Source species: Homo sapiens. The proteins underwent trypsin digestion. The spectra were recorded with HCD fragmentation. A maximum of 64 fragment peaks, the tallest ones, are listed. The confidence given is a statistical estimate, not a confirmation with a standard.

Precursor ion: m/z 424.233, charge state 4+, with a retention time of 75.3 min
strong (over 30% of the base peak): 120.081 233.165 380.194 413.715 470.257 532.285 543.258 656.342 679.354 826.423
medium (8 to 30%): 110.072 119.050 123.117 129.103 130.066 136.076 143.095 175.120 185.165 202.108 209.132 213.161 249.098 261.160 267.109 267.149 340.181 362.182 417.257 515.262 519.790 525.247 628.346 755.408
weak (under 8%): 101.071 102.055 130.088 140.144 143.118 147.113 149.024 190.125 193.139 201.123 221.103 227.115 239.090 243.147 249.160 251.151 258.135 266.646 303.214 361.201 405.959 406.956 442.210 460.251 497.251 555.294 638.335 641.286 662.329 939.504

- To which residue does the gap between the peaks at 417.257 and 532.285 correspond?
  The gap comes to 115.028. The residue that fits is aspartate (D), residue mass 115.027.

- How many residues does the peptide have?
  Its length is 13 residues.

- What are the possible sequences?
  EHLYLVLFFDNKR (0.99)

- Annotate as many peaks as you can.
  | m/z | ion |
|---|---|
| 175.120 | y1 +R |
| 303.214 | y2 +K |
| 417.257 | y3 +N |
| 209.132 | y3(2+) |
| 532.285 | y4 +D |
| 266.646 | y4(2+) |
| 679.354 | y5 +F |
| 340.181 | y5(2+) |
| 826.423 | y6 +F |
| 413.715 | y6(2+) |
| 939.504 | y7 +L |
| 470.257 | y7(2+) |
| 519.790 | y8(2+) +V |
| 267.109 | b2 +EH |
| 380.194 | b3 +L |
| 543.258 | b4 +Y |
| 656.342 | b5 +L |
| 755.408 | b6 +V |
| 515.262 | y4-17 |
| 258.135 | y4-17(2+) |
| 662.329 | y5-17 |
| 249.098 | b2-18 |
| 362.182 | b3-18 |
| 525.247 | b4-18 |
| 638.335 | b5-18 |
| 102.055 | a1 |
| 628.346 | a5 |
| 185.165 | internal LV-28 |
| 213.161 | internal LV |
| 233.165 | internal LF-28 |
| 243.147 | internal NK |
| 251.151 | internal HL |
| 261.160 | internal LF |
| 110.072 | imm H |
| 120.081 | imm F |
| 136.076 | imm Y |

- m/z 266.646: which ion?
  mz=266.646; ion=y4(2+); description=the last 4 residues (DNKR), charge 2+

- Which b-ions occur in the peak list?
  b2, b3, b4, b5 and b6.